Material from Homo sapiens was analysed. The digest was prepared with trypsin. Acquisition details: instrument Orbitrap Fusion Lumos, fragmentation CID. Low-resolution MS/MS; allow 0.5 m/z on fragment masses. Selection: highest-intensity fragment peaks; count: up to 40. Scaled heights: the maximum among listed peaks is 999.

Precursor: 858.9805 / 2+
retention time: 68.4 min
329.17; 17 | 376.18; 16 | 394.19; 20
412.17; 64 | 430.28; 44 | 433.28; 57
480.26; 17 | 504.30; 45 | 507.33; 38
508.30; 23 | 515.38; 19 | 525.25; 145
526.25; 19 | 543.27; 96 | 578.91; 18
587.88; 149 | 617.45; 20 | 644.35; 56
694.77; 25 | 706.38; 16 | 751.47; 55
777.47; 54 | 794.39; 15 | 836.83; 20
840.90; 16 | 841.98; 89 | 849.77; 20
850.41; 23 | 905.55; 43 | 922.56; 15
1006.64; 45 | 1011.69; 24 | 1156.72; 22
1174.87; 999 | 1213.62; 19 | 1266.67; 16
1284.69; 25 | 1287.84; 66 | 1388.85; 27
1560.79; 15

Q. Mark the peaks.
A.
* 376.18 = y1
* 433.28 = y2
* 504.30 = y3
* 1011.69 = y7
* 1174.87 = y8
* 587.88 = y8^2
* 1287.84 = y9
* 644.35 = y9^2
* 430.28 = b2
* 543.27 = b3
* 1213.62 = b8
* 1284.69 = b9
* 1156.72 = y8-H2O
* 412.17 = b2-H2O
* 525.25 = b3-H2O
* 1266.67 = b9-H2O
* 515.38 = a3
* 526.25 = b3-H2O isotope

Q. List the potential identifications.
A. [+229.1629]-SLIYTNYEAGK[+229.1629] [99%]

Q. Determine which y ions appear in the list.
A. y1, y2, y3, y7, y8 and y9.

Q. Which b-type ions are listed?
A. b2, b3, b8 and b9.